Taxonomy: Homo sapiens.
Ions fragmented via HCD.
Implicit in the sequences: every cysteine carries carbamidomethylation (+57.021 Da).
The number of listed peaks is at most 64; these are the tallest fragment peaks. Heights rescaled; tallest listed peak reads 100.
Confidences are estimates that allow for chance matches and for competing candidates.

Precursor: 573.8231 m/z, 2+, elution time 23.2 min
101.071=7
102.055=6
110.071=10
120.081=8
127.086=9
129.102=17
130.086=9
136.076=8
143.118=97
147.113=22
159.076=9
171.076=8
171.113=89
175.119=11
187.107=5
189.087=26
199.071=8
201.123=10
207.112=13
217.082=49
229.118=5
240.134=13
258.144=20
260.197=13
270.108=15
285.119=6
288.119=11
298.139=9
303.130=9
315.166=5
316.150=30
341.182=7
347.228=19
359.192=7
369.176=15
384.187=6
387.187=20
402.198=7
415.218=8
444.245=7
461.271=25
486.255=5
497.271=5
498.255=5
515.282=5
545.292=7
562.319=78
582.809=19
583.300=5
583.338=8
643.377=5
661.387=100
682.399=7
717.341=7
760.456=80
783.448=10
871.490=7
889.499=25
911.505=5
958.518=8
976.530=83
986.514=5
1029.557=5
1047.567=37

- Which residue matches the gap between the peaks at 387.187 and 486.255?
  A residue mass of 99.068, that of valine (V), matches the observed gap of 99.068.

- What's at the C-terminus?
  Residue: lysine (K).

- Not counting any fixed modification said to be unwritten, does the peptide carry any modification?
  No, there is none to report.

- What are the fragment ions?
  147.113 = y1+ +K | 260.197 = y2+ +L | 347.228 = y3+ +S | 461.271 = y4+ +N | 562.319 = y5+ +T | 661.387 = y6+ +V | 760.456 = y7+ +V | 889.499 = y8+ +E | 976.530 = y9+ +S | 1047.567 = y10+ +A | 171.113 = b2+ +VA | 258.144 = b3+ +S | 387.187 = b4+ +E | 486.255 = b5+ +V | 129.102 = y1-H2O+ | 130.086 = y1-NH3+ | 444.245 = y4-NH3+ | 545.292 = y5-NH3+ | 643.377 = y6-H2O+ | 871.490 = y8-H2O+ | 958.518 = y9-H2O+ | 1029.557 = y10-H2O+ | 515.282 = y10-H2O++ | 240.134 = b3-H2O+ | 369.176 = b4-H2O+ | 143.118 = a2+ | 359.192 = a4+ | 159.076 = AS internal | 189.087 = SE-CO internal | 199.071 = SE-H2O internal | 201.123 = VT internal | 217.082 = SE internal | 229.118 = EV internal | 270.108 = ASE-H2O internal | 285.119 = TNS-H2O internal | 288.119 = ASE internal | 298.139 = SEV-H2O internal | 303.130 = TNS internal | 315.166 = VTN internal | 316.150 = SEV internal | 402.198 = VTNS internal | 415.218 = SEVV internal | 102.055 = E immonium

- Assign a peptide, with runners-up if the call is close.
  VASEVVTNSLK
How sure: 0.99

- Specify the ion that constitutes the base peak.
  Peak at m/z 661.387, assigned y6+: the last 6 residues (VTNSLK), charge 1+.

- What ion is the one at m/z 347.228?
  m/z 347.228: y3+, the last 3 residues (SLK), charge 1+.